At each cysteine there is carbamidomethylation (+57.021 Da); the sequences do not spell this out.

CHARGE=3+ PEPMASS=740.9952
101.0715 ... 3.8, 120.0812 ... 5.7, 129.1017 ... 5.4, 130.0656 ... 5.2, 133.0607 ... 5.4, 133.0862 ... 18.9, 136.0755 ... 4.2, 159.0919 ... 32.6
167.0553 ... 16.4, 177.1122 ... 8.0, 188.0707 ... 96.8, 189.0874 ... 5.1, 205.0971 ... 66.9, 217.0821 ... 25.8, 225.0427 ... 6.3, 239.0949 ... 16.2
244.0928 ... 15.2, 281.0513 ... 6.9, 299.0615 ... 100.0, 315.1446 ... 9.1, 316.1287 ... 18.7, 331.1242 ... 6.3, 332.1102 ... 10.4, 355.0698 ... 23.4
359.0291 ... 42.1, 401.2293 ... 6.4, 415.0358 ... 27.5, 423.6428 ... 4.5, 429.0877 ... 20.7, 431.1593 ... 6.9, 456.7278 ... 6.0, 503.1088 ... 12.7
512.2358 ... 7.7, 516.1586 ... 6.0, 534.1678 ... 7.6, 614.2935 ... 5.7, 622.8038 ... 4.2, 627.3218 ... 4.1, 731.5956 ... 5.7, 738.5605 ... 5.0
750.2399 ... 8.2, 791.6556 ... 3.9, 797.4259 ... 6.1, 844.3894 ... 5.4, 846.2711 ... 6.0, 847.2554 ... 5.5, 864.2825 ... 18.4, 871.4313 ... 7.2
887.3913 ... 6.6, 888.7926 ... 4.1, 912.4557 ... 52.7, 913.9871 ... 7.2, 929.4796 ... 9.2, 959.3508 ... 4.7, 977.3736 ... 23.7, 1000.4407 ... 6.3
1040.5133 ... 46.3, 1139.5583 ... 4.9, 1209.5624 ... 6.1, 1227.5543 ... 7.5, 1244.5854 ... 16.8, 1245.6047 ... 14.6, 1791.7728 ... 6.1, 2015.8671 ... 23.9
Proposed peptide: TDDSDSENLPFRPEGLDQW
Assignment confidence: 0.99
Modifications: none
Calculated monoisotopic mass: 2219.9607 Da
Precursor error: +1.4 ppm
Explained intensity: 36%
Bond coverage: 9 of 18
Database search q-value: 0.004
From protein: Peptide YY (Pyy, Q9EPS2)
Protein positions: 80-98
Taxon: Mus musculus
Precursor neutral mass: 2219.964 Da
Residues whose order the peaks leave open: T1-D2, S4-D5, S6-E7, P10-R12, P13-L16, D17-Q18
Annotation: 101.0715 [Imm-Q] | 120.0812 [Imm-F] | 159.0919 [Imm-W] | 189.0874 [a2+] | 205.0971 [y1+] | 217.0821 [b2+] | 315.1446 [y2-H2O+] | 316.1287 [y2-NH3+] | 331.1242 [int. SEN] | 332.1102 [b3+] | 401.2293 [int. PFR] | 431.1593 [y3-NH3+] | 512.2358 [int. PEGLD] | 516.1586 [b5-H2O+] | 534.1678 [b5+] | 614.2935 [y10-NH3++] | 622.8038 [y10++] | 627.3218 [int. PFRPE] | 750.2399 [b7+] | 844.3894 [y7+] | 846.2711 [b8-H2O+] | 847.2554 [b8-NH3+] | 864.2825 [b8+] | 887.3913 [b16++] | 959.3508 [b9-H2O+] | 977.3736 [b9+] | 1000.4407 [b18-NH3++] | 1227.5543 [y10-NH3+] | 1244.5854 [y10+] | 1245.6047 [y10+ 13C]

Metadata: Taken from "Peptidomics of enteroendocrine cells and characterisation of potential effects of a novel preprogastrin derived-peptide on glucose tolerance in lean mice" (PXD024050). Sampled organism(s): Mus musculus. No protease step here; the peptides were measured undigested. Measurements were performed with Q Exactive as the instrument.